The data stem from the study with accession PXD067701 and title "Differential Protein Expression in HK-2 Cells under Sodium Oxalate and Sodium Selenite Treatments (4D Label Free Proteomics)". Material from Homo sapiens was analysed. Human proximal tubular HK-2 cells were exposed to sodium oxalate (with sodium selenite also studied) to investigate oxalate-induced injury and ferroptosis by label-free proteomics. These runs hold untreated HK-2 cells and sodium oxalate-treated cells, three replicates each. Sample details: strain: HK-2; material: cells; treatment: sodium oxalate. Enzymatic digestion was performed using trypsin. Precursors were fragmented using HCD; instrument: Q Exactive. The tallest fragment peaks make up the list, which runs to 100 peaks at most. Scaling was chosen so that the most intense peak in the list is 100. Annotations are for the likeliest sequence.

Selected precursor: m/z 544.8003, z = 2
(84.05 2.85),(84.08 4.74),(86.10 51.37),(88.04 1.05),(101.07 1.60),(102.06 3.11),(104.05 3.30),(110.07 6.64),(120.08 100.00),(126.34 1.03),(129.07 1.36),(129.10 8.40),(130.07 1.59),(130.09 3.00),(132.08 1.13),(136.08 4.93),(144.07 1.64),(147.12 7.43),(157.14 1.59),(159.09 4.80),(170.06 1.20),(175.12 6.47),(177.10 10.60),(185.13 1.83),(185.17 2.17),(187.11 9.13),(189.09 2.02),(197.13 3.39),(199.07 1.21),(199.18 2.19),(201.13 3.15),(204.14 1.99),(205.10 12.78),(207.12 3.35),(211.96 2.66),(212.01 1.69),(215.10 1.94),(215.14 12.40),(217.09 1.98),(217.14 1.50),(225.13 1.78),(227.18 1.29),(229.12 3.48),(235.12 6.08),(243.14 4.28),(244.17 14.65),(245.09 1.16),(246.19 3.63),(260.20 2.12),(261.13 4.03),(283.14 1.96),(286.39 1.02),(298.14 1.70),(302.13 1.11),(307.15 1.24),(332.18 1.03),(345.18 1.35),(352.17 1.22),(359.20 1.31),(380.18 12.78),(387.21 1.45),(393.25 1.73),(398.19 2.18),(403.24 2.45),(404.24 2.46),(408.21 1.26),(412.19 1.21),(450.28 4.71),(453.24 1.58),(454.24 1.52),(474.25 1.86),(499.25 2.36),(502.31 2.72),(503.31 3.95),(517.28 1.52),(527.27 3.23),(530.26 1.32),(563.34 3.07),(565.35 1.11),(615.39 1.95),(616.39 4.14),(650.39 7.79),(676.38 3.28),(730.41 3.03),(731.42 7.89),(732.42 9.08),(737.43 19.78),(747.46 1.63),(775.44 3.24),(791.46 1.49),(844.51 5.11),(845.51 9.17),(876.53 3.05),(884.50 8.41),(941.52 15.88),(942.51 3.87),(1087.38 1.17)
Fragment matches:
  120.08 imm. F
  737.43 y6
  941.52 y8
  205.10 b2
  177.10 a2
  884.50 y7
  129.10 y1-18
  650.39 y5
  147.12 y1
  84.08 imm. K-17
  102.06 imm. E
  130.09 y1-17
  84.05 imm. E-18
  352.17 b3
Suggested sequence: FGFSVKEFK, probability 99%
Calculated mass: 1087.5702 Da
Share of listed intensity explained: 40%
Organism: Homo sapiens
Termini: one end was not made by the enzyme
Residues the ladder does not order: V5-F8